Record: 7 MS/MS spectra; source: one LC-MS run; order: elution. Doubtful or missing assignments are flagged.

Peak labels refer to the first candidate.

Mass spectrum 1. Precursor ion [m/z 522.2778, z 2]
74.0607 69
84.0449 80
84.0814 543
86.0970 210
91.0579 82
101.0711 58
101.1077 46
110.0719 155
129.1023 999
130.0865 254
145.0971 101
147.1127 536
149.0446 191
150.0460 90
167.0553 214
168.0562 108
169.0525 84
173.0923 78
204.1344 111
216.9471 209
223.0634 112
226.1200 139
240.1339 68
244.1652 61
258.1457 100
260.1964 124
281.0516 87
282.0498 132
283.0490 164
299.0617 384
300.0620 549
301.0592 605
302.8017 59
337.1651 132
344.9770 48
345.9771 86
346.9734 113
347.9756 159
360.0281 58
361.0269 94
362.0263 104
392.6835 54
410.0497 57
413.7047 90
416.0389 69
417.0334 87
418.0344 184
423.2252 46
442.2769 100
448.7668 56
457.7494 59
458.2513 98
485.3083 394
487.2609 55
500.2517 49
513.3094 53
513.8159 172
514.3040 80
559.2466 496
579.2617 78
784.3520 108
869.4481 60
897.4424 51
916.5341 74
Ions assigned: y1 +K 147.11, y2 +L 260.20, y4 +PQ 485.31, b2 +TA 173.09, b5 +DRD 559.25, b7 +PQ 784.35, b7^2 392.68, b8 +L 897.44, y1-H2O 129.10, y1-NH3 130.09, a1 74.06, a2 145.10, a8 869.45, imm. Q-NH3 84.04, imm. K-NH3 84.08, imm. L/I 86.10, imm. Q 101.07, imm. K 101.11
Putative peptide: TADRDPQLK [0.40]
Measured neutral mass: 1042.541 Da

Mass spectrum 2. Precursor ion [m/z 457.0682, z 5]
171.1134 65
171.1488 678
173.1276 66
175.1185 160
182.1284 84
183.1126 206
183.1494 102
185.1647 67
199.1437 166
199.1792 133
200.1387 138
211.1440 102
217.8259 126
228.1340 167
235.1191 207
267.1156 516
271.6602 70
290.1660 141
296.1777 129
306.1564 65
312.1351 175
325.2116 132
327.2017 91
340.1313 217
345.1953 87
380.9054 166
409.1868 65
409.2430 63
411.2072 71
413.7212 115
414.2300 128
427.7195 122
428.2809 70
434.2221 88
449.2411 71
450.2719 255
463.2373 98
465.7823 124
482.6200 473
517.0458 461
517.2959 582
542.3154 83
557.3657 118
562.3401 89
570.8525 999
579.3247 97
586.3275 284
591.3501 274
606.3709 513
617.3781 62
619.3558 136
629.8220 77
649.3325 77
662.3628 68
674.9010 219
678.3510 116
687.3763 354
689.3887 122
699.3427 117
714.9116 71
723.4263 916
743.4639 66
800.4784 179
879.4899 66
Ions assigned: none
Putative peptide: unassigned
Measured neutral mass: 2280.305 Da

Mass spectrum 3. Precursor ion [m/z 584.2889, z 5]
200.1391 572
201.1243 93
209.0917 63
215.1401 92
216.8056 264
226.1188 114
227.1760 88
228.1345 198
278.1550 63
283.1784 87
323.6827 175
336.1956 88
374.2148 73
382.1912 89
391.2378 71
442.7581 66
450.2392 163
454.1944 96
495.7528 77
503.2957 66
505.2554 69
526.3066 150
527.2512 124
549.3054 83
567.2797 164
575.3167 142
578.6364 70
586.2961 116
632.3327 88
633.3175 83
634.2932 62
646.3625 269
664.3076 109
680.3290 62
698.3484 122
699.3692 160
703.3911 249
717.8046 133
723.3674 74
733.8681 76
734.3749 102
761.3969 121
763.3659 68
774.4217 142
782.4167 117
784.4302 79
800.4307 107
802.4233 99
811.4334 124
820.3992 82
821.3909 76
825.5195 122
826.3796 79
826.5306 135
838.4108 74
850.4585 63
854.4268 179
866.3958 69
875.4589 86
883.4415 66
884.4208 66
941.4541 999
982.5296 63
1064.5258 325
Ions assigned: none
Putative peptide: not identified
Measured neutral mass: 2916.408 Da

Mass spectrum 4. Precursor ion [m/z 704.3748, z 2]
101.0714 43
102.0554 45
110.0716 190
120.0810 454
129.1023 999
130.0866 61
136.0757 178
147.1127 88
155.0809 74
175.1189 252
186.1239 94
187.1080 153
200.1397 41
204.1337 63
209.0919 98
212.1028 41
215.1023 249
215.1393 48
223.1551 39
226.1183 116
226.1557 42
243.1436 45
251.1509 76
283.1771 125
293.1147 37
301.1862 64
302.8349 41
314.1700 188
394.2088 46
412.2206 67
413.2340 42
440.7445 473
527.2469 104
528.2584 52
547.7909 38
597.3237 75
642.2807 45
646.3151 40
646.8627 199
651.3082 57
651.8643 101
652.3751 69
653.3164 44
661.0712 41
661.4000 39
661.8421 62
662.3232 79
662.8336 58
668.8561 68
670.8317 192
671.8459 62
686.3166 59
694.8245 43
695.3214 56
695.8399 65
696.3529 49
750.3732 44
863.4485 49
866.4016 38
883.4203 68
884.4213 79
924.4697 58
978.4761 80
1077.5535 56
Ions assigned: none
Putative peptide: no confident match
Measured neutral mass: 1406.735 Da

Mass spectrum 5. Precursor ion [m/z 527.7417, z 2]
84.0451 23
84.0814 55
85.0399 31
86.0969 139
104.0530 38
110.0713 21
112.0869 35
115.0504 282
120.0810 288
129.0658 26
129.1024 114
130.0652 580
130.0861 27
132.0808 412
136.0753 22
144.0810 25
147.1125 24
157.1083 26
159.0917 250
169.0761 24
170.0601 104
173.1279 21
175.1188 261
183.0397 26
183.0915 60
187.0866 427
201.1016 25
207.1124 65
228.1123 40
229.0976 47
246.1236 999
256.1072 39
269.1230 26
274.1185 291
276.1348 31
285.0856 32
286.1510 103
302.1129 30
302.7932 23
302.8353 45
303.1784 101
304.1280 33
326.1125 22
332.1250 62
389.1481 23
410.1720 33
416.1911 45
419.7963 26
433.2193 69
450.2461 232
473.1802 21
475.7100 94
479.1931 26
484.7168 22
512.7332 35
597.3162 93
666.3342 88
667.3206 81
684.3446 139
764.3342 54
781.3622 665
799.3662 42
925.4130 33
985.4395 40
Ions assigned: none
Putative peptide: unassigned
Measured neutral mass: 1053.469 Da

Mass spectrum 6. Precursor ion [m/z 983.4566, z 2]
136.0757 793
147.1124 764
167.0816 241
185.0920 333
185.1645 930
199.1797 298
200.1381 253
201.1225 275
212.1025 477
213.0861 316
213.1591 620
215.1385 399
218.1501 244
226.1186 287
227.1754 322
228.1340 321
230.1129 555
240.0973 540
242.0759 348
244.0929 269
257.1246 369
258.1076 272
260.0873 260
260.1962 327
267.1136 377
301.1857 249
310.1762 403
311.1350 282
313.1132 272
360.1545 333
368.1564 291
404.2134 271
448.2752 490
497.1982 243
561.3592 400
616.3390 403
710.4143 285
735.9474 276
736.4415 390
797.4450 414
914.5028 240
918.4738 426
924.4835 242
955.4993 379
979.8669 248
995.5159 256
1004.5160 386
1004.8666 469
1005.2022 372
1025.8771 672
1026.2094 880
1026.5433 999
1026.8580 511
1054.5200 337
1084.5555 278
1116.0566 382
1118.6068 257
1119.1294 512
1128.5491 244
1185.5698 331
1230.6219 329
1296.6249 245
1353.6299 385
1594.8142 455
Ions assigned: none
Putative peptide: no confident match
Measured neutral mass: 1964.899 Da

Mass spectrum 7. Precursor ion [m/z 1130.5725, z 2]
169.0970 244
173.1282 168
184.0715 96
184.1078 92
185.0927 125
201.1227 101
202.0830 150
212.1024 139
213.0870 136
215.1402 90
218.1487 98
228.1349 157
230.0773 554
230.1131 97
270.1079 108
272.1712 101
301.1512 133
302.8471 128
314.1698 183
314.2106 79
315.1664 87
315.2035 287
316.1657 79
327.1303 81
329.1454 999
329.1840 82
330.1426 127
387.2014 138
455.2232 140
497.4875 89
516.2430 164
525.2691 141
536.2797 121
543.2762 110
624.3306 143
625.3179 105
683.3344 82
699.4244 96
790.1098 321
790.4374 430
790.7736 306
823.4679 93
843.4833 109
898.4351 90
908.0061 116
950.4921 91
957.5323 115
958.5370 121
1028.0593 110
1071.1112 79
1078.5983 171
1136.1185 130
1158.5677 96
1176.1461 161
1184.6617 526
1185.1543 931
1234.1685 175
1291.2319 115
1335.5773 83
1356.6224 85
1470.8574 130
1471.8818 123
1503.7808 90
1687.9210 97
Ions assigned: none
Putative peptide: none found
Measured neutral mass: 2259.130 Da

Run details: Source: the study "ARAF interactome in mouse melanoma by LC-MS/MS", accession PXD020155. Biological source: Mus musculus. Sample details: strain: NRAS-mutated mouse melanoma cells; material: cultured melanoma cells; medium: HAM F-12 with 10% fetal bovine serum; extract: anti-ARAF immunoprecipitation, on-bead tryptic digest. Proteins were subjected to digestion with trypsin. Instrument: Q Exactive HF-X, HCD.